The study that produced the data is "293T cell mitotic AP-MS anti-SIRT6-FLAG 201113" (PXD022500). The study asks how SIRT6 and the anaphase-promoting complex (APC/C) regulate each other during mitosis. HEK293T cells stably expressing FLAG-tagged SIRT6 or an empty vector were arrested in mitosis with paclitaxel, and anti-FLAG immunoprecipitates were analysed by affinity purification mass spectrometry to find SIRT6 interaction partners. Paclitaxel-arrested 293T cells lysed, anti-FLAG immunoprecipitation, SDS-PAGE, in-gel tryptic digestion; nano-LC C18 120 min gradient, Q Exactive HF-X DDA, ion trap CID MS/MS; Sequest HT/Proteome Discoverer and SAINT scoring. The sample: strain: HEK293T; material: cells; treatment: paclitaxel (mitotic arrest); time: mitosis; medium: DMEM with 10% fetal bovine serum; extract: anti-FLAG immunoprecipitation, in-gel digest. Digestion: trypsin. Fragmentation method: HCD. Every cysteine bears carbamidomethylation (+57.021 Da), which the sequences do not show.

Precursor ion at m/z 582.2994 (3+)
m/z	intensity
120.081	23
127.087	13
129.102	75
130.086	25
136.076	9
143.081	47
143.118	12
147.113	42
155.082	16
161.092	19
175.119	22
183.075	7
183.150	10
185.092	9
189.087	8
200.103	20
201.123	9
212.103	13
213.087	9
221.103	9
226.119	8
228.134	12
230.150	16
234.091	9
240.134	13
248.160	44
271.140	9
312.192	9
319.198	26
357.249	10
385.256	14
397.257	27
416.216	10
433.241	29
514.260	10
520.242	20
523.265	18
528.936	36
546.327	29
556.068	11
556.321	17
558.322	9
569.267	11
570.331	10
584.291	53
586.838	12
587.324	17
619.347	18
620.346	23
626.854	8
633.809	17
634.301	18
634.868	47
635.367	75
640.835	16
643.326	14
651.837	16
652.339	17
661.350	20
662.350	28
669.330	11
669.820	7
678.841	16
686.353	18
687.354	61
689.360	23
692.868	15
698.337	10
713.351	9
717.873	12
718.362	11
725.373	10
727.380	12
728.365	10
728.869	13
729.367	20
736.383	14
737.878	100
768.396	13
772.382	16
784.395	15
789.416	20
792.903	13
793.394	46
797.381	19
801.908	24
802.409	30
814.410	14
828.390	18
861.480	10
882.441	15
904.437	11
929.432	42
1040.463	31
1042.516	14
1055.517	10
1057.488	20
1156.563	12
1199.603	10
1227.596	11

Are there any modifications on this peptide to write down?
No modifications to list.

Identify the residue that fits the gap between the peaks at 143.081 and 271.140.
They sit 128.059 apart, and that matches glutamine (Q) (residue mass 128.059).

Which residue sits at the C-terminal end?
K = lysine.

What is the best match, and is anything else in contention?
AAQTAERLDQDINATK
Estimated probability: 99%

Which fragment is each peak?
147.11 = y1, 248.16 = y2, 319.20 = y3, 433.24 = y4, 546.33 = y5, 661.35 = y6, 789.42 = y7, 904.44 = y8, 651.84 = y11^2+, 687.35 = y12^2+, 737.88 = y13^2+, 801.91 = y14^2+, 143.08 = b2, 271.14 = b3, 728.37 = b7, 129.10 = y1-H2O, 130.09 = y1-NH3, 230.15 = y2-H2O, 416.22 = y4-NH3, 772.38 = y7-NH3, 643.33 = y11-NH3^2+, 678.84 = y12-NH3^2+, 728.87 = y13-H2O^2+, 729.37 = y13-NH3^2+, 792.90 = y14-H2O^2+, 793.39 = y14-NH3^2+, 514.26 = int(ERLD), 652.34 = y11^2+ isotope, 802.41 = y14^2+ isotope

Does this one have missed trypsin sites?
1 (after R7).

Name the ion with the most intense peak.
m/z: 737.878 | Ion: y13^2+ | Description: the last 13 residues (TAERLDQDINATK), charge 2+